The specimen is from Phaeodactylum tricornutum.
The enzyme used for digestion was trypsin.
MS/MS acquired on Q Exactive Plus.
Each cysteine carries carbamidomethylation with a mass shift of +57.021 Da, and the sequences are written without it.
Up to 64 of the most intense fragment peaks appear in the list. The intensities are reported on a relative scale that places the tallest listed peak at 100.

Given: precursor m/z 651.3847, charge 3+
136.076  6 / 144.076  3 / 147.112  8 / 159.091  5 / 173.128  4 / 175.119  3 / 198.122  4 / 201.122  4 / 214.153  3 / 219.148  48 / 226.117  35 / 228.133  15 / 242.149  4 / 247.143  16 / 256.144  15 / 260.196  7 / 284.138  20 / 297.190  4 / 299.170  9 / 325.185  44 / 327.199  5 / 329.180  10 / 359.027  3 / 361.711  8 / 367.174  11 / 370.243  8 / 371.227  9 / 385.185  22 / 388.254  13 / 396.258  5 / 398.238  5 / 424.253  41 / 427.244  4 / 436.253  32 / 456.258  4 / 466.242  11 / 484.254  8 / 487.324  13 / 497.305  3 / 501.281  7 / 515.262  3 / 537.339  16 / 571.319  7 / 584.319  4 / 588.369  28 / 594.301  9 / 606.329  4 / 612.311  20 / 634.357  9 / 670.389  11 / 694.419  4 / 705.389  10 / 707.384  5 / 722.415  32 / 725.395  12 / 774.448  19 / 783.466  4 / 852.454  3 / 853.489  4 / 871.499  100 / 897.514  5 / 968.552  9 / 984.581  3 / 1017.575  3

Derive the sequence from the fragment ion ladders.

Precursor (3+) at m/z 651.3847: neutral mass 1951.132 Da.

In the y series, reading runs from the C-terminus and begins at water plus a proton (19.018):
y1 147.112: +128.094 = K
y2 260.196: +113.084 = L/I
y3 388.254: +128.058 = Q
y4 487.324: +99.070 = V
y5 588.369: +101.045 = T
y6 774.448: +186.079 = W
y7 871.499: +97.051 = P
y8 984.581: +113.082 = L/I
Final y -> MH+: 967.56 = an unread stretch

Reading the b ions from the N-terminus, with a proton (1.007) as the start:
b2 247.143: +246.136 = a gap that could be F + V
b? 571.319: +324.176 = an unread stretch
b? 670.389: +99.070 = V
b? 783.466: +113.077 = L/I
b? 897.514: +114.048 = N
b? 968.552: +71.038 = A

From these steps alone: [246.136 Da][324.176 Da]VLNALPWTVQLK. L is written for L/I.

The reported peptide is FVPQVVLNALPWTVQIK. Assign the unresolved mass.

246.136 Da is FV, whose residues add up to 246.137.
324.176 Da is PQV, whose residues add up to 324.180.
Peptide mass: 1951.130 Da (calculated).

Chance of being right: 99%
Peak annotations: y1 at 147.112 | immonium W at 159.091 | int TV-28 at 173.128 | int PQ-28 at 198.122 | int TV at 201.122 | int QI-28 at 214.153 | a2 at 219.148 | int PQ at 226.117 | int QV at 228.133 | int QI at 242.149 | b2 at 247.143 | int PW-28 at 256.144 | y2 at 260.196 | int PW at 284.138 | int LNA at 299.170 | int VPQ at 325.185 | int QVV at 327.199 | int TVQ at 329.180 | int PWT-18 at 367.174 | y3-18 at 370.243 | y3-17 at 371.227 | int PWT at 385.185 | y3 at 388.254 | int VLNA at 398.238 | int VPQV at 424.253 | y7-18(2+) at 427.244 | y7(2+) at 436.253 | int PWTV at 484.254 | y4 at 487.324 | int WTVQ at 515.262 | int PQVVL at 537.339 | b5 at 571.319 | y5 at 588.369 | int PWTVQ at 612.311 | b6 at 670.389 | int PWTVQI at 725.395 | y6 at 774.448 | b7 at 783.466 | y7 at 871.499 | b8 at 897.514 | b9 at 968.552 | y8 at 984.581